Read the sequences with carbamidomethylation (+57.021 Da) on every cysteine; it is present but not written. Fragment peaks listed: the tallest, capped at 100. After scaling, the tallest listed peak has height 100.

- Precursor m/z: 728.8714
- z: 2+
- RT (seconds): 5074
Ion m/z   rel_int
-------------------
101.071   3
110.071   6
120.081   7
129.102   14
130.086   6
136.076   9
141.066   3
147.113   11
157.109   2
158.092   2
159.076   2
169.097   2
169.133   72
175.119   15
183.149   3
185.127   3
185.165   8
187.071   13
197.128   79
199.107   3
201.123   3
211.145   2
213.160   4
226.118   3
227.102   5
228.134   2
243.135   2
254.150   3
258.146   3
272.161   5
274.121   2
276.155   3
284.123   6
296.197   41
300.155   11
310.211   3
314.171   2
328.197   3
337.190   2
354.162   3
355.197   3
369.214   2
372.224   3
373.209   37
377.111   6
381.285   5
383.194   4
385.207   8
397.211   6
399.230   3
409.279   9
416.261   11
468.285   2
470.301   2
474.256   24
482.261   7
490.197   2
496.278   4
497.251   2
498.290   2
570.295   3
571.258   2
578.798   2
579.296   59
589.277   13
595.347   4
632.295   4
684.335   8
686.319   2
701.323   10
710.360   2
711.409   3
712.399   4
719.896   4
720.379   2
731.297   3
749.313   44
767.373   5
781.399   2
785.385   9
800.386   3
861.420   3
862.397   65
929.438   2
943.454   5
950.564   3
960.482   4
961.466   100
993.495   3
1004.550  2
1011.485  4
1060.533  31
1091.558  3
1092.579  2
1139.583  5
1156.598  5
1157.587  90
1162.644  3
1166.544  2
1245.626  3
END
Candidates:
1) ADIPVVICDTPQ[Deamidated]K | 99%
PTMs: deamidation on Q12 | Bonds covered: 11 of 12 | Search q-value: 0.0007 | Source protein: Long-chain-fatty-acid--CoA ligase 5 (Acsl5, Q8JZR0) | Residues: 178-190 | Species: Mus musculus | Measured neutral mass: 1455.728 Da | Order not shown by the fragments: A1-D2
Marked peaks:
m/z 129.10: y1-H2O+
m/z 130.09: y1-NH3+
m/z 147.11: y1+
m/z 159.08: a2+
m/z 169.13: PV-CO internal
m/z 183.15: IP-CO internal
m/z 185.17: VI-CO internal
m/z 187.07: b2+
m/z 197.13: PV internal
m/z 199.11: TP internal
m/z 211.15: IP internal
m/z 213.16: VI internal
m/z 227.10: PQ[Deamidated] internal
m/z 258.15: y2-H2O+
m/z 272.16: a3+
m/z 274.12: IC internal
m/z 276.16: y2+
m/z 296.20: PVV internal
m/z 300.16: b3+
m/z 310.21: IPV internal
m/z 355.20: y3-H2O+
m/z 369.21: a4+
m/z 373.21: y3+
m/z 377.11: CDT internal
m/z 397.21: b4+
m/z 409.28: IPVV internal
m/z 468.29: a5+
m/z 474.26: y4+
m/z 490.20: ICDT internal
m/z 496.28: b5+
m/z 570.30: y10-H2O++
m/z 579.30: y10++
m/z 589.28: y5+
m/z 595.35: b6+
m/z 684.34: PVVICD internal
m/z 731.30: y6-H2O+
m/z 749.31: y6+
m/z 862.40: y7+
m/z 943.45: y8-H2O+
m/z 961.47: y8+
m/z 1060.53: y9+
m/z 1139.58: y10-H2O+
m/z 1157.59: y10+

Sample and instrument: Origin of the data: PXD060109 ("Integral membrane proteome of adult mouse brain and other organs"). The sample is from Mus musculus. Experimental condition: genotype: wild type; material: intestine; extract: integral membrane fraction (carbonate-extracted); time: adult. The enzyme used for digestion was trypsin.